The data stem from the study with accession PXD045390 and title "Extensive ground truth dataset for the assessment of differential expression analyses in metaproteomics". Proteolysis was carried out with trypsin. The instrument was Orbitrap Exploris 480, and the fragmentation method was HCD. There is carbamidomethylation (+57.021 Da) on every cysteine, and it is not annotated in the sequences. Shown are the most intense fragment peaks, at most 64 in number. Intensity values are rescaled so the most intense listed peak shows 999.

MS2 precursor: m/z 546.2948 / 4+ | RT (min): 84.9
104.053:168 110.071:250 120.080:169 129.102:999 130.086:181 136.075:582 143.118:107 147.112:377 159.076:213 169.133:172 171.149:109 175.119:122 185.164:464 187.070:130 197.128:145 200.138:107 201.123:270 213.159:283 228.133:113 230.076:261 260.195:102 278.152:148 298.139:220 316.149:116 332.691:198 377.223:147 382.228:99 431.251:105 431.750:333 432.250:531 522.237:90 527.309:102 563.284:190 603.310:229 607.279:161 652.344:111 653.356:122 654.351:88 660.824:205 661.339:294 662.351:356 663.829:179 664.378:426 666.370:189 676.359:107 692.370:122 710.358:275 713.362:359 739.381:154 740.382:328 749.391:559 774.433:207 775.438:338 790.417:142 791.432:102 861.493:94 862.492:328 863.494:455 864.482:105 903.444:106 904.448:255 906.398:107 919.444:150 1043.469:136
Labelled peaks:
129.102: y1-H2O
664.378: b6
147.112: y1
710.358: y13++
110.071: immonium H
603.310: y11++
660.824: y12++
332.691: b6++
563.284: y5
130.086: y1-NH3
104.053: immonium M
919.444: y8
278.152: y2
377.223: y3
790.417: y7
676.359: y6
527.309: b5
382.228: b7++
Suggested sequence: KLGIDHVVDASKENLADVMK 99%
Intensity explained: 31% | Cleavages seen: 12 of 19 | Order taken from the database: K1-D5, A10-K12, A16-D17